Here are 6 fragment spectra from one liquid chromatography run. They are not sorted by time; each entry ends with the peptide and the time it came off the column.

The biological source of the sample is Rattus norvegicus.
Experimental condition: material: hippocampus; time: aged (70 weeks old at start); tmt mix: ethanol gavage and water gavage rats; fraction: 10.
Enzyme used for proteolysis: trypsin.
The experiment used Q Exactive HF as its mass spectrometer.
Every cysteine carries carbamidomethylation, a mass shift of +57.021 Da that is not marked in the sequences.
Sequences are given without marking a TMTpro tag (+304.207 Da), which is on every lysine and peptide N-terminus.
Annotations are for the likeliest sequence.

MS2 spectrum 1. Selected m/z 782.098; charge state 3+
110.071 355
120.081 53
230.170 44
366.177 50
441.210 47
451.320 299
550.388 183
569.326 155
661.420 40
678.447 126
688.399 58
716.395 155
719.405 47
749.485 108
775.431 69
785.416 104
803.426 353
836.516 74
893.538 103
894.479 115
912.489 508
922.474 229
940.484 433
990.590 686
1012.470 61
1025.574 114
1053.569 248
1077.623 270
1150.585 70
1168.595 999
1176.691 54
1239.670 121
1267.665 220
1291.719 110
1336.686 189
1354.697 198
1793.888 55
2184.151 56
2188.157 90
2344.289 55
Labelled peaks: {"y1 +K": 451.320, "y2 +V": 550.388, "y3 +Q": 678.447, "y4 +A": 749.485, "y5 +S": 836.516, "y6 +G": 893.538, "y7 +P": 990.590, "y8 +S": 1077.623, "y9 +V": 1176.691, "y10 +D": 1291.719, "b2 +TY": 569.326, "b3 +F": 716.395, "b4 +S": 803.426, "b5 +H": 940.484, "b6 +I": 1053.569, "b7 +D": 1168.595, "b8 +V": 1267.665, "b9 +S": 1354.697, "y3-NH3": 661.420, "b4-H2O": 785.416, "b5-H2O": 922.474, "b7-H2O": 1150.585, "b9-H2O": 1336.686, "a3": 688.399, "a4": 775.431, "a5": 912.489, "a6": 1025.574, "a8": 1239.670, "parent": 2344.289, "int. HID": 366.177, "int. PGSAQ": 441.210, "imm H": 110.071, "imm F": 120.081}
Matches:
1) TYFSHIDVSPGSAQVK (confidence 0.99)
tR = 49.6 min

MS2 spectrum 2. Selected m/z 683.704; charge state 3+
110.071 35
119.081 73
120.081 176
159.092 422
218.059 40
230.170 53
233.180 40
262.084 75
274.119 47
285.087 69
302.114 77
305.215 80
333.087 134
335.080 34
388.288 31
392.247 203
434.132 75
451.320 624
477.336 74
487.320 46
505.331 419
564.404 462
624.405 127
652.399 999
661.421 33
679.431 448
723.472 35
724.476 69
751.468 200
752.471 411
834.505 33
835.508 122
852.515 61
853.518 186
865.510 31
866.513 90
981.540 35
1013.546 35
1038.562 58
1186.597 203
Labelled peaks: {"y1 +K": 451.320, "y2 +L": 564.404, "y3 +D": 679.431, "y4 +W": 865.510, "b1 +S": 392.247, "b2 +I": 505.331, "b3 +F": 652.399, "b4 +V": 751.468, "b5 +T": 852.515, "y3-H2O": 661.421, "b2-H2O": 487.320, "b5-H2O": 834.505, "a2": 477.336, "a3": 624.405, "a4": 723.472, "int. CG": 218.059, "int. TC": 262.084, "int. DW-CO": 274.119, "int. DW": 302.114, "int. CGD": 333.087, "int. TCGD": 434.132, "imm F": 120.081, "imm W": 159.092, "whole tag": 305.215}
Matches:
1) SIFVTCGDWDLK (confidence 0.99)
tR = 87.4 min

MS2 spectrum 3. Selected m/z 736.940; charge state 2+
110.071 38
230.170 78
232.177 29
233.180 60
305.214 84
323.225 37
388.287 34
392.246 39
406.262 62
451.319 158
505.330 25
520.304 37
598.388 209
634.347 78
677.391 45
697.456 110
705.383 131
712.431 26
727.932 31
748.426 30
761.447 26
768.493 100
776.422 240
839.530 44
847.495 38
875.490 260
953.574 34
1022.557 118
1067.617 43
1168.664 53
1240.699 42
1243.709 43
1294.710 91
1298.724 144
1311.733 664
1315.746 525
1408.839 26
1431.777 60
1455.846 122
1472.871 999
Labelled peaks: {"y1 +K": 451.319, "y2 +F": 598.388, "y3 +V": 697.456, "y4 +A": 768.493, "y5 +A": 839.530, "y6 +N": 953.574, "y7 +N": 1067.617, "b1 +T": 406.262, "b2 +N": 520.304, "b3 +N": 634.347, "b4 +A": 705.383, "b5 +A": 776.422, "b6 +V": 875.490, "b7 +F": 1022.557, "a4": 677.391, "a5": 748.426, "a6": 847.495, "parent-H2O++": 727.932, "parent": 1472.871, "whole tag": 305.214}
Matches:
1) TNNAAVFK (confidence 0.99)
tR = 46.8 min

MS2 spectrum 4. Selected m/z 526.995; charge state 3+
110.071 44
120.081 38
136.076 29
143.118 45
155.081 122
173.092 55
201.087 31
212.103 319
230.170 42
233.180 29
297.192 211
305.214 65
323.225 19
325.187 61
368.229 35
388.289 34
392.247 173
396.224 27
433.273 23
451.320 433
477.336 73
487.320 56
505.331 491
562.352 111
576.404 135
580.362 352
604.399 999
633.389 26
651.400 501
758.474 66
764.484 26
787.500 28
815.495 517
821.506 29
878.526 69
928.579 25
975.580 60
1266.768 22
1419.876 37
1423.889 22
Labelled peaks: {"y1 +K": 451.320, "y2 +E": 580.362, "y3 +A": 651.400, "y4 +I": 764.484, "y5 +G": 821.506, "y6 +G": 878.526, "y7 +P": 975.580, "b1 +S": 392.247, "b2 +L": 505.331, "b3 +V": 604.399, "b5 +PG": 758.474, "b6 +G": 815.495, "b7 +I": 928.579, "y2-H2O": 562.352, "y3-H2O": 633.389, "b2-H2O": 487.320, "a2": 477.336, "a3": 576.404, "a6": 787.500, "int. PG": 155.081, "int. AE-CO": 173.092, "int. AE": 201.087, "int. PGG": 212.103, "int. PGGI": 325.187, "int. PGGIA": 396.224, "whole tag": 305.214}
Matches:
1) SLVPGGIAEK (confidence 0.99)
tR = 63.6 min

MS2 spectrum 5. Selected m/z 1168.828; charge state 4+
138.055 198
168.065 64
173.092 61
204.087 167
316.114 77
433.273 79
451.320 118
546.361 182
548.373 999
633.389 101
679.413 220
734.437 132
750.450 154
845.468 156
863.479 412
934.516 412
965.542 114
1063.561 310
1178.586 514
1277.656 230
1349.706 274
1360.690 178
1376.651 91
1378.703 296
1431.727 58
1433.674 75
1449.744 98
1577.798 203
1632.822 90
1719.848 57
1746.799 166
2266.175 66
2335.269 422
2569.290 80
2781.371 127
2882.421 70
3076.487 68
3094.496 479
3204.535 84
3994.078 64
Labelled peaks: {"y1 +K": 451.320, "y2 +P": 548.373, "y3 +M": 679.413, "y4 +A": 750.450, "y6 +SQ": 965.542, "y10": 1349.706, "y13 +PGE": 1632.822, "y14 +S": 1719.848, "b1 +Q": 433.273, "b2 +L": 546.361, "b3 +S": 633.389, "b4 +T": 734.437, "b5 +E": 863.479, "b6 +A": 934.516, "b7 +E": 1063.561, "b8 +D": 1178.586, "b9 +V": 1277.656, "b10 +T": 1378.703, "b11 +A": 1449.744, "b12 +Q": 1577.798, "b5-H2O": 845.468, "b10-H2O": 1360.690, "b11-H2O": 1431.727, "int. TA": 173.092, "int. AED": 316.114}
Matches:
1) QLSTEAEDVTAQPDTPDSTDKDSPGEPSAESQAMPK (confidence 0.99)
tR = 61.0 min

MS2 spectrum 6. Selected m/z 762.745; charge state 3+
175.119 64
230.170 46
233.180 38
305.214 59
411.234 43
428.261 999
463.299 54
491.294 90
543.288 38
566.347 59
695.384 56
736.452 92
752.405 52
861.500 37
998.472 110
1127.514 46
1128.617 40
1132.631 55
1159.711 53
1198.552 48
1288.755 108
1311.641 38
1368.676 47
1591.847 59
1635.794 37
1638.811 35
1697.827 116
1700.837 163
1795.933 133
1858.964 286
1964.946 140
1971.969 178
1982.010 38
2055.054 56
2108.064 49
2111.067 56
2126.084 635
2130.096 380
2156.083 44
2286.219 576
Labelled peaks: {"y1 +R": 175.119, "y4 +PVG": 428.261, "y5 +D": 543.288, "y8 +ALK": 1159.711, "y9 +E": 1288.755, "y12 +GMD": 1591.847, "y14 +GF": 1795.933, "b1 +W": 491.294, "b3 +GF": 695.384, "b4 +G": 752.405, "b6 +MD": 998.472, "b7 +E": 1127.514, "b8 +A": 1198.552, "b9 +L": 1311.641, "b11 +KD": 1858.964, "y4-NH3": 411.234, "a1": 463.299, "parent": 2286.219, "whole tag": 305.214}
Matches:
1) WGFGMDEALKDPVGR (confidence 0.99)
tR = 77.5 min